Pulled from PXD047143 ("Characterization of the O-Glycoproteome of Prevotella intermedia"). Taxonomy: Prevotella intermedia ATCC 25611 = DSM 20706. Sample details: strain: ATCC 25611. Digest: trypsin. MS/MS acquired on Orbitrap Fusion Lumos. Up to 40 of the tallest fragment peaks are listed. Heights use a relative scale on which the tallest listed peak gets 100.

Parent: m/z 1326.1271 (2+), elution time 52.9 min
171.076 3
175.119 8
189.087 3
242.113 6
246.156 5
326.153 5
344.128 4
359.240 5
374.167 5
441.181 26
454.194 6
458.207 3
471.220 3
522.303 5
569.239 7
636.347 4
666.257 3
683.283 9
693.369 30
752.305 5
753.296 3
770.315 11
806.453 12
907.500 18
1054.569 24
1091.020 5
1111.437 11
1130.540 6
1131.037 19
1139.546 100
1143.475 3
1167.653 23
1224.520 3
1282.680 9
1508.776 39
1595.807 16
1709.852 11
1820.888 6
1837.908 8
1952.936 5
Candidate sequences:
#1 STANPPMDQNSPEDIFTLGNYLAR (99%)
PTMs: none | Mass error: +2.4 ppm | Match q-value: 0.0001 | Precursor neutral mass: 2650.240 Da | Order taken from the database: S1-T2, A3-N4, P6-M7, P12-E13
Fragment annotation: [(171.08, "b2-H2O+"), (175.12, "y1+"), (189.09, "b2+"), (242.11, "b3-H2O+"), (246.16, "y2+"), (326.15, "internal PPM"), (344.13, "internal PMD"), (359.24, "y3+"), (374.17, "b4+"), (441.18, "internal PPMD"), (454.19, "b5-NH3+"), (471.22, "b5+"), (522.30, "y4+"), (569.24, "internal PPMDQ"), (636.35, "y5+"), (683.28, "internal PPMDQN"), (693.37, "y6+"), (806.45, "y7+"), (907.50, "y8+"), (1054.57, "y9+"), (1091.02, "y19++"), (1130.54, "y20-H2O++"), (1131.04, "y20-NH3++"), (1139.55, "y20++"), (1143.48, "b11+"), (1167.65, "y10+"), (1282.68, "y11+"), (1508.78, "y13+"), (1595.81, "y14+"), (1709.85, "y15+"), (1820.89, "y16-NH3+"), (1837.91, "y16+"), (1952.94, "y17+")]